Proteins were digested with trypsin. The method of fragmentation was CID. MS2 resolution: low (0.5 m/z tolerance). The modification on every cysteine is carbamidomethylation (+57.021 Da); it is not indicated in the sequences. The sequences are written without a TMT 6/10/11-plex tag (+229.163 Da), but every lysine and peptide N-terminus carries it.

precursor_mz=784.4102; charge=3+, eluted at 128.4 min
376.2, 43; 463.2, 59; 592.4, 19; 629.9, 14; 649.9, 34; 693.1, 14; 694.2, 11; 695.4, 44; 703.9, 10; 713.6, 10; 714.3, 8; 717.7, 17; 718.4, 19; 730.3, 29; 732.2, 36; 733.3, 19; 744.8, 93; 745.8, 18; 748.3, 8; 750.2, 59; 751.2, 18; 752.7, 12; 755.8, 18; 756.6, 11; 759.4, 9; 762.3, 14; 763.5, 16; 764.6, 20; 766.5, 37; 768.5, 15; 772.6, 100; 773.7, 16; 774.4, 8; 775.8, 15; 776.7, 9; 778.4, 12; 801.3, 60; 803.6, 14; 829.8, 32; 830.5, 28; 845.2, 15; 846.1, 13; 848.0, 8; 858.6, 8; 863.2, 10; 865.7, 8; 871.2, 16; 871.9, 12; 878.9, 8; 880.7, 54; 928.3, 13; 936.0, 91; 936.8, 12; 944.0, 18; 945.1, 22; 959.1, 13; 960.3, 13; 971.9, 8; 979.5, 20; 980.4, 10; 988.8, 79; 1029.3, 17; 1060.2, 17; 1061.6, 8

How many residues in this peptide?
Its length is 18 residues.

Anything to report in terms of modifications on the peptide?
The answer is no.

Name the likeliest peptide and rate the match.
NLADEDAASCLVLGTESK
Match confidence: 0.99

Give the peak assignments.
b_12^2 = 744.8 | b_16-H2O^2 = 936.0 | b_17^2 = 988.8 | b_13^2 = 801.3 | y_5 = 750.2 | y_2 = 463.2 | b_15^2 = 880.7 | b_11^2 = 695.4 | y_1 = 376.2 | b_14^2 = 829.8 | b_16^2 = 945.1 | y_3 = 592.4 | y_5 13C = 751.2 | b_8 = 1029.3 | y_4 = 693.1

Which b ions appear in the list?
b8, b11, b12, b13, b14, b15, b16 and b17.

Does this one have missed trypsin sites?
No, none.

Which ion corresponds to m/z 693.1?
m/z: 693.1 | Ion: y_4 | Description: the last 4 residues (TESK), charge 1+

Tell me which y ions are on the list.
y1, y2, y3, y4 and y5.